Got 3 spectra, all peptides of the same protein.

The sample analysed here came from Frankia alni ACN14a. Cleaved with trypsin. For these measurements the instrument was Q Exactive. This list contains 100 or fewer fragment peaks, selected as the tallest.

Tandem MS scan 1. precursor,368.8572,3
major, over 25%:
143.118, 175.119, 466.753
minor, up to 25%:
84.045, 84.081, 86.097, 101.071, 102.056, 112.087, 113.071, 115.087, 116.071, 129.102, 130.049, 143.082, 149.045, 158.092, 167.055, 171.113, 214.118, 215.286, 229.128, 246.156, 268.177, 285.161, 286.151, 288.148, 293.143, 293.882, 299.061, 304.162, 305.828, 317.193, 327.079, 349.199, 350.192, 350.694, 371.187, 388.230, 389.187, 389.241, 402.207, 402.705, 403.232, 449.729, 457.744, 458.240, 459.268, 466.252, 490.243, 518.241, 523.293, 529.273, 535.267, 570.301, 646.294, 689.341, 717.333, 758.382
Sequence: RMTEQAAAAR - almost certain
Annotation:
84.05: imm E-H2O
101.07: imm Q
102.06: imm E
112.09: imm R-NH3
158.09: y1-NH3
175.12: y1
214.12: int AAA
229.13: y2-NH3
246.16: y2
288.15: b2
317.19: y3
371.19: b3-H2O
388.23: y4
459.27: y5
490.24: a4
518.24: b4
570.30: y6-NH3
646.29: b5
689.34: a6
717.33: b6

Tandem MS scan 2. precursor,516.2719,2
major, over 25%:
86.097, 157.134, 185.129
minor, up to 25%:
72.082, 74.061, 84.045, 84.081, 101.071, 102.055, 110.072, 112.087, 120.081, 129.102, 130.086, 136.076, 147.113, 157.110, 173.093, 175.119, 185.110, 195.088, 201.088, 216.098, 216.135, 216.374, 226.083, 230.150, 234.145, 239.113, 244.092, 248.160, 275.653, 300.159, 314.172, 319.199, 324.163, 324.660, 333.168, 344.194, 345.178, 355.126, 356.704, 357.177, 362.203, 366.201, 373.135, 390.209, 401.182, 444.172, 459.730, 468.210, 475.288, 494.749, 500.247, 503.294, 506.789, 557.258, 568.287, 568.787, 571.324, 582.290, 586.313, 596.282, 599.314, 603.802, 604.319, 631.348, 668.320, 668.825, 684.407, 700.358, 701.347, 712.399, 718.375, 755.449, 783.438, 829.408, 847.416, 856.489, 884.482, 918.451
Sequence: IAENELQSK - almost certain
Annotation:
84.05: imm E-H2O
84.08: imm K-NH3
86.10: imm L/I
101.07: imm Q
102.06: imm E
129.10: y1-H2O
130.09: y1-NH3
147.11: y1
157.13: a2
173.09: int AE-CO
185.13: b2
201.09: int AE
216.10: int QS
216.14: y2-H2O
226.08: int EN-H2O
234.15: y2
244.09: int EN
314.17: b3
344.19: y3-H2O
345.18: y3-NH3
355.13: int ENE-H2O
357.18: int NEL
362.20: y3
373.14: int ENE
444.17: int AENE
459.73: y8^2+
475.29: y4
557.26: b5
700.36: y6-H2O
701.35: y6-NH3
718.38: y6
829.41: y7-H2O
847.42: y7
918.45: y8

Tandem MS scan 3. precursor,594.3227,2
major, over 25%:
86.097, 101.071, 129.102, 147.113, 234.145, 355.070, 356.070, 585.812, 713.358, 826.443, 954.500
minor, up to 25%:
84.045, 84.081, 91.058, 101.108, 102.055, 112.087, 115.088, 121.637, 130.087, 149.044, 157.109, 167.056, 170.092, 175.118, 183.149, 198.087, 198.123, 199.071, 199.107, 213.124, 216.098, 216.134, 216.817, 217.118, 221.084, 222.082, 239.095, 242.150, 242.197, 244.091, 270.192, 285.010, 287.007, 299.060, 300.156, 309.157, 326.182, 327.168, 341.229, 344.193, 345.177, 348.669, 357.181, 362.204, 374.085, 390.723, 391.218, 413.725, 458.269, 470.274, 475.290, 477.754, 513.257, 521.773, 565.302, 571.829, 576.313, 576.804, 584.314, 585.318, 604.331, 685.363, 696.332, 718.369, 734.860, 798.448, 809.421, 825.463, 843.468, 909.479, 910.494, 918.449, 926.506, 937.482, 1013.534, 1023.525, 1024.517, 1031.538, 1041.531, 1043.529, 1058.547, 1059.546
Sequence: RIAENELQSK - almost certain
Annotation:
84.05: imm E-H2O
84.08: imm K-NH3
86.10: imm L/I
101.07: imm Q
101.11: imm K
102.06: imm E
112.09: imm R-NH3
129.10: y1-H2O
130.09: y1-NH3
147.11: y1
198.09: int QS-H2O
216.10: int QS
216.13: y2-H2O
217.12: y2-NH3
234.15: y2
242.15: int LQ
242.20: a2
244.09: int EN
270.19: b2
341.23: b3
344.19: y3-H2O
345.18: y3-NH3
348.67: b6-NH3^2+
357.18: b6^2+
362.20: y3
413.73: b7^2+
470.27: b4
475.29: y4
477.75: b8^2+
584.31: b5
585.32: precursor-H2O^2+
585.81: precursor-NH3^2+
604.33: y5
685.36: a6
696.33: b6-NH3
713.36: b6
718.37: y6
798.45: a7
809.42: b7-NH3
826.44: b7
918.45: y8
926.51: a8
937.48: b8-NH3
954.50: b8
1013.53: y9-H2O
1023.53: b9-H2O
1031.54: y9
1041.53: b9

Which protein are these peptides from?
Band 7 domain-containing protein (FRAAL0512, Q0RTB4).

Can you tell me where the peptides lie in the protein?
RIAENELQSK (210-219), IAENELQSK (211-219), RMTEQAAAAR (240-249).

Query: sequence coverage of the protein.
They cover 6% of the protein, 20 of its 346 residues.